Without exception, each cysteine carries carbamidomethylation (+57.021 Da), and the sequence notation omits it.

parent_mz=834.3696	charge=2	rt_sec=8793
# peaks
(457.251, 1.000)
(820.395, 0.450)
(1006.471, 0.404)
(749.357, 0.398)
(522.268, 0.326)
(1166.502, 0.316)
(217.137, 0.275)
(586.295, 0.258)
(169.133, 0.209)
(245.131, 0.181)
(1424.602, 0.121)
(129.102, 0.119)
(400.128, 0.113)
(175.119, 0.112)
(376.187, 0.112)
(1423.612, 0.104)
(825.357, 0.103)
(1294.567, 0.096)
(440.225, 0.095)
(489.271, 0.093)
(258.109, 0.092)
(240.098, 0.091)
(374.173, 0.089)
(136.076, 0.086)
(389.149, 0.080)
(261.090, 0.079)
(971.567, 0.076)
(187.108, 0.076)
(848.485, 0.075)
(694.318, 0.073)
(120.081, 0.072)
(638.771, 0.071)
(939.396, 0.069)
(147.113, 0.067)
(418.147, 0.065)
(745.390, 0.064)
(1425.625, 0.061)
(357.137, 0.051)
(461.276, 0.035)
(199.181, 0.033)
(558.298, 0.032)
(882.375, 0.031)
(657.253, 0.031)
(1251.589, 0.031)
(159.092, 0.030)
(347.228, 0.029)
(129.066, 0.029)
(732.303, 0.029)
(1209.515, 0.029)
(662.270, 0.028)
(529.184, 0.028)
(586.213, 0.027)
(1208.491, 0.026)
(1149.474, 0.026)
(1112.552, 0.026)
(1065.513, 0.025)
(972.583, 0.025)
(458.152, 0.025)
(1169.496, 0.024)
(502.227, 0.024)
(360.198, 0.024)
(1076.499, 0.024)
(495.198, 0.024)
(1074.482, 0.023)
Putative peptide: LMEQCWAYEPGQR [0.99]
Elemental formula: C72H106N20O22S2
Precursor mass error: +0.9 ppm
Explained intensity: 64%
Cleavages seen: 10 of 12
Source protein: Tyrosine-protein kinase Fes/Fps (FES, P07332)
Location: 792-804
Species: Homo sapiens
Labelled peaks: 457.251 y4, 820.395 y7, 1006.471 y8, 749.357 y6, 1166.502 y9, 217.137 a2, 586.295 y5, 245.131 b2, 175.119 y1, 1423.612 y11, 825.357 p-H2O²⁺, 1294.567 y10, 440.225 y4-NH3, 258.109 internal EQ, 240.098 internal EQ-H2O, 374.173 b3, 136.076 imm Y, 389.149 internal MEQ, 261.090 internal ME, 159.092 imm W, 662.270 b5, 1149.474 y9-NH3, 502.227 b4, 360.198 y3

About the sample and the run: Species sampled: Homo sapiens. Experimental condition: material: peripheral blood mononuclear cell nuclear extract; treatment: none (nuclear proteome); extract: nuclear extract, FASP digest; method: label-free, SAX fractionation; fraction: SAX pH 8. Proteins were digested with trypsin. Frag. method: HCD.